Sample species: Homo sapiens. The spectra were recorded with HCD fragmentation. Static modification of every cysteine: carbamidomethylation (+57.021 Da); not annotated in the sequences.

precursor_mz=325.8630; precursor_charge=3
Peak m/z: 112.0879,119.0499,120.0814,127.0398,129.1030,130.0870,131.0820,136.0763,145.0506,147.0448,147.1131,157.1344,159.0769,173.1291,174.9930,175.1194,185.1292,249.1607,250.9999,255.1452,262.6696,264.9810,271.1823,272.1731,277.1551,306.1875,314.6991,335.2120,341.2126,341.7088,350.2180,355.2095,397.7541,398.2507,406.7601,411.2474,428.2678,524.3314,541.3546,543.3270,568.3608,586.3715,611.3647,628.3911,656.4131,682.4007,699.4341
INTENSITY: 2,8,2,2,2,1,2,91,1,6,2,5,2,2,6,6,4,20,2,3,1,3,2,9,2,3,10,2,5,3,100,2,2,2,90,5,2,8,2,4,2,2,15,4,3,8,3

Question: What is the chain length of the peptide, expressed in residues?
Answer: Residues: 8.

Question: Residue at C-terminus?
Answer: The residue is arginine (R).

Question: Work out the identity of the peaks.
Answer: 175.12 y1, 272.17 y2, 541.35 y4, 271.18 y4^2, 628.39 y5, 314.70 y5^2, 699.43 y6, 350.22 y6^2, 406.76 y7^2, 277.16 b2, 255.15 y2-NH3, 411.25 y3-NH3, 524.33 y4-NH3, 262.67 y4-NH3^2, 611.36 y5-NH3, 306.19 y5-NH3^2, 682.40 y6-NH3, 341.21 y6-H2O^2, 341.71 y6-NH3^2, 397.75 y7-H2O^2, 398.25 y7-NH3^2, 249.16 a2, 131.08 int(AS-CO), 157.13 int(LA-CO), 159.08 int(AS), 185.13 int(LA), 112.09 Imm-R-NH3, 136.08 Imm-Y

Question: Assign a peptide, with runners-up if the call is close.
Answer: YLASLRPR
P(correct): 0.99

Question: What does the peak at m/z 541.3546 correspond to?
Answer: m/z 541.3546 corresponds to y4, i.e. the last 4 residues (LRPR), charge 1+.

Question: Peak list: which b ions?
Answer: b2.

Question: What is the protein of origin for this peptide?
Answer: N-acetylglutamate synthase, mitochondrial (NAGS, Q8N159), residues 407 to 414.